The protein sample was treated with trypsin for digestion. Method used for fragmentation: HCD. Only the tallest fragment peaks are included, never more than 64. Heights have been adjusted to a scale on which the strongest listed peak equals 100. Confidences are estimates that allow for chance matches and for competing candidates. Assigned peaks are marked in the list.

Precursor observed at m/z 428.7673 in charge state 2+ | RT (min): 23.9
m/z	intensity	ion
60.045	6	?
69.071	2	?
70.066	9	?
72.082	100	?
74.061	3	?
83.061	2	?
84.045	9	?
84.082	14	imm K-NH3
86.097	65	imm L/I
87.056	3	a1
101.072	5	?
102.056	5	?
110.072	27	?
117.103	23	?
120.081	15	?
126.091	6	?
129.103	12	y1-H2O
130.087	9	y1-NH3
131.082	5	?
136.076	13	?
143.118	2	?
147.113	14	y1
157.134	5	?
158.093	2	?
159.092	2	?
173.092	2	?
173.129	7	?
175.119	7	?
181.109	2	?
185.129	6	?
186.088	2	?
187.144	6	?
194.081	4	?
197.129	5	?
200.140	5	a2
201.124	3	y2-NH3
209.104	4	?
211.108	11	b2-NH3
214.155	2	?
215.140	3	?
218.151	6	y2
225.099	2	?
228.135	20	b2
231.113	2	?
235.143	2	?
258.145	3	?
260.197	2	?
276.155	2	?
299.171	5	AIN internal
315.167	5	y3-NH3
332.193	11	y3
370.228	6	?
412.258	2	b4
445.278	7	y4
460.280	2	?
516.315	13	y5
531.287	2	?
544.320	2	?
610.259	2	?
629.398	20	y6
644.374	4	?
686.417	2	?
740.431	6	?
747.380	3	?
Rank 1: NLLAINAK
Confidence: 99%
Precursor error: +2.6 ppm
Explained intensity: 40%
Cleavages seen: 6 of 7
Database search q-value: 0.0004
Neutral mass: 855.520 Da